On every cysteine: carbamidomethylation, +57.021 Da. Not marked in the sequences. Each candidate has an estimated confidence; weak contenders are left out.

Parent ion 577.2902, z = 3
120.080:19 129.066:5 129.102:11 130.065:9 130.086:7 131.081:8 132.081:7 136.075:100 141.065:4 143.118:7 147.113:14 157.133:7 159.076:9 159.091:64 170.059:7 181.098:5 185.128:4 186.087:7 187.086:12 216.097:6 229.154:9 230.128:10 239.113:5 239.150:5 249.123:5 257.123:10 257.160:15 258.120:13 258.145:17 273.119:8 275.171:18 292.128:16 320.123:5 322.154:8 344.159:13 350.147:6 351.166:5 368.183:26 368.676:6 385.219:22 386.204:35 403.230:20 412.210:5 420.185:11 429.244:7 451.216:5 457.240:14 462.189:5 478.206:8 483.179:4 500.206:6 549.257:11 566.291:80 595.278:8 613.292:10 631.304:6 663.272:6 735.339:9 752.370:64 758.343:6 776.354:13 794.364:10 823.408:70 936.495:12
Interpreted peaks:
mz,ion
147.113,y1 +K
275.171,y2 +Q
403.230,y3 +Q
566.291,y4 +Y
752.370,y5 +W
823.408,y6 +A
412.210,y6 2+
936.495,y7 +L
159.076,b2 +AS
344.159,b4 +QG
457.240,b5 +I
631.304,b7 +SS
794.364,b8 +Y
129.102,y1-H2O
130.086,y1-NH3
257.160,y2-H2O
258.145,y2-NH3
385.219,y3-H2O
386.204,y3-NH3
735.339,y5-NH3
141.065,b2-H2O
613.292,b7-H2O
776.354,b8-H2O
131.081,a2
429.244,a5
157.133,internal LA-CO
185.128,internal LA
186.087,internal QG
216.097,internal SQ
257.123,internal QQ
273.119,internal SQG
292.128,internal YQ
322.154,internal WY-CO
350.147,internal WY
420.185,internal YQQ
451.216,internal ISSY
478.206,internal WYQ
136.075,imm. Y
159.091,imm. W
Proposed peptide: ASQGISSYLAWYQQK 0.99
Mods: none
Molecular formula: C79H116N20O24
Calculated monoisotopic mass: 1728.8471 Da
Error: +0.9 ppm
Explained intensity: 79%
Backbone bonds with an ion: 11 of 14
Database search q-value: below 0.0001
Precursor neutral mass: 1728.849 Da
Order taken from the database: A1-S2, Q3-G4

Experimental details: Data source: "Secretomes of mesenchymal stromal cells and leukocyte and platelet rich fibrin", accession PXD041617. Biological source: Homo sapiens. The study compares the secreted proteome of human bone marrow mesenchymal stromal cells with that of leukocyte- and platelet-rich fibrin, an established growth-factor therapy, in the context of wound healing and regeneration. Conditioned media from three donors per group were analysed by label-free quantitative proteomics, with an additional pooled sample per group. Conditions of this sample: material: L-PRF conditioned medium; extract: conditioned medium, 3 kDa ultrafiltration. The digestion used trypsin. The spectra come from LTQ Orbitrap Elite, and fragmentation was by HCD.